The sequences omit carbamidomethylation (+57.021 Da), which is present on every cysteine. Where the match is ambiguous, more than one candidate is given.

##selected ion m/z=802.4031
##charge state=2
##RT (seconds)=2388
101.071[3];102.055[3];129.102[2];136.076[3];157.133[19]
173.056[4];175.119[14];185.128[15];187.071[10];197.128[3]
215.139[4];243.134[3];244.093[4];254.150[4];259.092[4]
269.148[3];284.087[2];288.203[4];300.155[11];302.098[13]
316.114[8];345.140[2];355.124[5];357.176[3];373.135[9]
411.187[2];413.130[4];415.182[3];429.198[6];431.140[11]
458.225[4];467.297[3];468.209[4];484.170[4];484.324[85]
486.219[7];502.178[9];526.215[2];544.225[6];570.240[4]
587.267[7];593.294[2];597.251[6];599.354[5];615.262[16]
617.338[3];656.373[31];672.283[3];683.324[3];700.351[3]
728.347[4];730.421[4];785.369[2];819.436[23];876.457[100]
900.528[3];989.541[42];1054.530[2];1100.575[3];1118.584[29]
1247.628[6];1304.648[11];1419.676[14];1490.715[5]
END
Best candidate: IADGEELGYGDPVLR - 99%
Modifications: none
Chemical formula: C70H110N18O25
Theoretical neutral mass: 1602.7890 Da
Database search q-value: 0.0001
Neutral mass: 1602.792 Da
Matched peaks: imm E (102.055), imm Y (136.076), a2 (157.133), DG internal (173.056), y1 (175.119), b2 (185.128), AD internal (187.071), PV internal (197.128), EL-CO internal (215.139), EL internal (243.134), ADG internal (244.093), EE internal (259.092), DGE-H2O internal (284.087), y2 (288.203), b3 (300.155), DGE internal (302.098), GEE internal (316.114), b4 (357.176), ADGE internal (373.135), GEEL internal (429.198), DGEE internal (431.140), a5 (458.225), y4-NH3 (467.297), b5-H2O (468.209), y4 (484.324), b5 (486.219), a6 (587.267), b6-H2O (597.251), y5 (599.354), b6 (615.262), y6 (656.373), a7 (700.351), b7 (728.347), b8 (785.369), y7 (819.436), y8 (876.457), y9 (989.541), y10-H2O (1100.575), y10 (1118.584), y11 (1247.628), y12 (1304.648), y13 (1419.676), y14 (1490.715)

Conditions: Protease used: trypsin. Spectra were acquired by HCD fragmentation; the instrument was Orbitrap Exploris 480.